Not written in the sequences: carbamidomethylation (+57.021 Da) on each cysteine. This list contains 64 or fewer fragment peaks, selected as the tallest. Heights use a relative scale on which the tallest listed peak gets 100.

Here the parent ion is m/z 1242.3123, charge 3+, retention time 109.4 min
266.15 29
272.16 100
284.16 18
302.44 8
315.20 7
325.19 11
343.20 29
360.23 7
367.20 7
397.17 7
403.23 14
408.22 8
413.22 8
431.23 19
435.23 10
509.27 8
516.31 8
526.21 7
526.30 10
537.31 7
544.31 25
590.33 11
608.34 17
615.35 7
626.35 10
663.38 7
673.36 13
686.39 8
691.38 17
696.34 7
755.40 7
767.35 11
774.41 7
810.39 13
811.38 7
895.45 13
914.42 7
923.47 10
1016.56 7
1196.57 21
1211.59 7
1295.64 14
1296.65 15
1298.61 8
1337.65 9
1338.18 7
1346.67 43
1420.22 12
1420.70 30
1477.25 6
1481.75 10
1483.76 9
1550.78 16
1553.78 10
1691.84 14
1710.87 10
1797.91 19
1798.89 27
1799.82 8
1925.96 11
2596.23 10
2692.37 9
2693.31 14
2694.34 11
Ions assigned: internal PSV-H2O at 266.15 | b3+ at 272.16 | internal PSV at 284.16 | a4+ at 315.20 | b4-H2O+ at 325.19 | b4+ at 343.20 | internal VFI at 360.23 | internal PPSD at 397.17 | internal PSVF at 431.23 | y3+ at 435.23 | b6-H2O+ at 509.27 | internal PPSDE at 526.21 | internal PSVFI at 544.31 | b7-H2O+ at 608.34 | b7+ at 626.35 | internal PSVFIF at 691.38 | y5+ at 696.34 | b8-H2O+ at 755.40 | y6+ at 810.39 | y7+ at 923.47 | y9+ at 1196.57 | y10+ at 1295.64 | y10+ 13C at 1296.65 | y24-H2O++ at 1337.65 | y24-NH3++ at 1338.18 | y24++ at 1346.67 | y25++ at 1420.22 | y12+ at 1481.75 | y30++ at 1691.84 | y15+ at 1710.87 | y16+ at 1797.91 | y17+ at 1925.96 | y24+ at 2692.37
ID: TVAAPSVFIFPPSDEQLKSGTASVVCLLNNFYPR
ID confidence: high
PTMs: only the fixed ones
Chemical formula: C170H262N42O50S
Theoretical neutral mass: 3723.8971 Da
Intensity explained: 63%
Cleavages seen: 15 of 33
Neutral mass: 3723.915 Da
Order not fixed by the main ion series: T1-A3, P5-V7, F8-I9, P11-L17, G20-A22, S23-V24, C26-L27, N30-F31, Y32-R34

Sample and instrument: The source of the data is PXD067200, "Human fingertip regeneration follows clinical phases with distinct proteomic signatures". Sample source (organism): Homo sapiens. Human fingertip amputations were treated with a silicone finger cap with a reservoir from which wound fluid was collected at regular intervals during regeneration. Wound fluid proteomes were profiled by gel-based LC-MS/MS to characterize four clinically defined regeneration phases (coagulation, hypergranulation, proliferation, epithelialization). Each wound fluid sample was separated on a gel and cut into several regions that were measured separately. Experimental condition: material: wound fluid; clinical group: fingertip amputation wound; treatment: silicone finger cap. The proteins underwent trypsin digestion. The mass spectrometer used for acquisition was Q Exactive HF.